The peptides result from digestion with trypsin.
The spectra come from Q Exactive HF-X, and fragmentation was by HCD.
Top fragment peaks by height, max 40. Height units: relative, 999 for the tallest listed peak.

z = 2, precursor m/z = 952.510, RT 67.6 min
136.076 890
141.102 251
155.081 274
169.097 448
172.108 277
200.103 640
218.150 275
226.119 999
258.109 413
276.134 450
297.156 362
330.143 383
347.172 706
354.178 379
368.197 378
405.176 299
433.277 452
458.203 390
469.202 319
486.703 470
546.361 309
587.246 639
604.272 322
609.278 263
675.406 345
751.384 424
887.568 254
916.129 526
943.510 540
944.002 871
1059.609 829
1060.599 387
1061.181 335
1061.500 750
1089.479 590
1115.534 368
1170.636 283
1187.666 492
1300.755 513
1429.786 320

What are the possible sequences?
- QAFQELQGDLVELSKAK: 99%

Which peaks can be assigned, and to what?
218.150 is y2 | 433.277 is y4 | 546.361 is y5 | 675.406 is y6 | 1059.609 is y10 | 1187.666 is y11 | 1300.755 is y12 | 1429.786 is y13 | 200.103 is b2 | 347.172 is b3 | 604.272 is b5 | 1170.636 is y11-NH3 | 330.143 is b3-NH3 | 458.203 is b4-NH3 | 587.246 is b5-NH3 | 172.108 is a2 | 943.510 is p-H2O²⁺ | 944.002 is p-NH3²⁺ | 258.109 is int. QE | 276.134 is int. FQ | 405.176 is int. FQE

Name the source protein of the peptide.
Pumilio homolog 3 (Pum3, Q8BKS9), residues 196 to 212.

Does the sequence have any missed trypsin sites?
Missed cleavages: 1; C-terminal to K15.